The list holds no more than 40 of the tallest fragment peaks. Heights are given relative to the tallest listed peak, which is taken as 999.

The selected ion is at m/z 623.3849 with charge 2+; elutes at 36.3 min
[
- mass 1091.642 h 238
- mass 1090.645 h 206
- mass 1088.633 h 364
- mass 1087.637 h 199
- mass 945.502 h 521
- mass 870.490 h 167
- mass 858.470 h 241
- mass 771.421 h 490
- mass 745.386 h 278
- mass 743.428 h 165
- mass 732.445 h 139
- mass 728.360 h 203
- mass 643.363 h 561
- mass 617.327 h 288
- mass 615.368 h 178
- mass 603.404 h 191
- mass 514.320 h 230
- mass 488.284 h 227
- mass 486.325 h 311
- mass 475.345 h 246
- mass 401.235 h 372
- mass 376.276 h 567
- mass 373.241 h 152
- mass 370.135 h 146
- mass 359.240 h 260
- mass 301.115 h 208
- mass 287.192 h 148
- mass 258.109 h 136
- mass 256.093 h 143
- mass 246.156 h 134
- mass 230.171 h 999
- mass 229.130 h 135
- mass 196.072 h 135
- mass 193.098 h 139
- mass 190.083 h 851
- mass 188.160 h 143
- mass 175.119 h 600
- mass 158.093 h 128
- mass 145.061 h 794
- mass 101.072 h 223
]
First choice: (tmt)-GNLEQVK(tmt), probability 0.99
Modified residues: a TMT 6/10/11-plex tag on the N-terminus and a TMT 6/10/11-plex tag on K7; Chemical formula: C49[13C]8H98N12[15N]2O16; Theoretical neutral mass: 1244.7494 Da; Matched intensity: 43%; Cleavages seen: 6 of 6; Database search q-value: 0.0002; From protein: Phosphorylase b kinase regulatory subunit beta (Phkb, Q7TSH2); Protein positions: 372-378
Fragment matches:
* 101.072 = Q immonium
* 230.171 = cleaved tag
* 287.192 = b1
* 373.241 = a2
* 376.276 = y1
* 401.235 = b2
* 475.345 = y2
* 486.325 = a3
* 514.320 = b3
* 603.404 = y3
* 615.368 = a4
* 643.363 = b4
* 732.445 = y4
* 743.428 = a5
* 771.421 = b5
* 870.490 = b6

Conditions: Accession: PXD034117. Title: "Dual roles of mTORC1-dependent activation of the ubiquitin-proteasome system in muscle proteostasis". Source species: Mus musculus. The sample: material: skeletal muscle. Digestion enzyme: trypsin. MS/MS acquired on Q Exactive HF.